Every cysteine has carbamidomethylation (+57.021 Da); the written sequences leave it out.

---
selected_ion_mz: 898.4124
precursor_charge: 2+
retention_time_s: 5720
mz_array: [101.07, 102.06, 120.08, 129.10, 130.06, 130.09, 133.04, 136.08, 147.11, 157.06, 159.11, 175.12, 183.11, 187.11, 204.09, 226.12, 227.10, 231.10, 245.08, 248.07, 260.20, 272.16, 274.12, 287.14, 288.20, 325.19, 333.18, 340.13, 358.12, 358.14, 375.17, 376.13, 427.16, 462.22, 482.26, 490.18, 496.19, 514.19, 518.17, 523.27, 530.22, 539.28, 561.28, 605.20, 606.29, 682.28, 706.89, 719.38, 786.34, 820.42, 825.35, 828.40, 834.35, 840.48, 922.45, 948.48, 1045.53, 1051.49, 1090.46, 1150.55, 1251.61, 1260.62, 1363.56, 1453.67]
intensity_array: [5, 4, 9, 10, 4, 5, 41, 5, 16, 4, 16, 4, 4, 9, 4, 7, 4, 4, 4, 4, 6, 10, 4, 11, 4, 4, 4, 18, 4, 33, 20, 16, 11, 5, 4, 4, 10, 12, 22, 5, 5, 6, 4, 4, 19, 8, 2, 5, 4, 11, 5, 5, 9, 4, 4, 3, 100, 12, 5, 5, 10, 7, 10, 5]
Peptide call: CTLCSQPGATIGCEIK selected as M+1 [0.90]
Molecular formula: C72H123N21O26S3
Share of listed intensity explained: 47%
Taxon: Homo sapiens
Ions assigned: 101.07: imm Q; 102.06: imm E; 129.10: y1-H2O; 130.09: y1-NH3; 133.04: a1; 147.11: y1; 226.12: internal-PGA; 260.20: y2; 272.16: internal-TIG; 358.12: internal-CSQ-H2O; 375.17: b3; 376.13: internal-CSQ; 523.27: y10^2; 606.29: y5; 719.38: y6; 820.42: y7; 948.48: y9; 1045.53: y10; 1260.62: y12

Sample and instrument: The sample material stems from Homo sapiens. Conditions of this sample: method: strong cation exchange fractionation; extract: strong cation exchange peptide fraction; fraction: SCX fraction 2. For digestion, trypsin was used. The fragments were produced by HCD.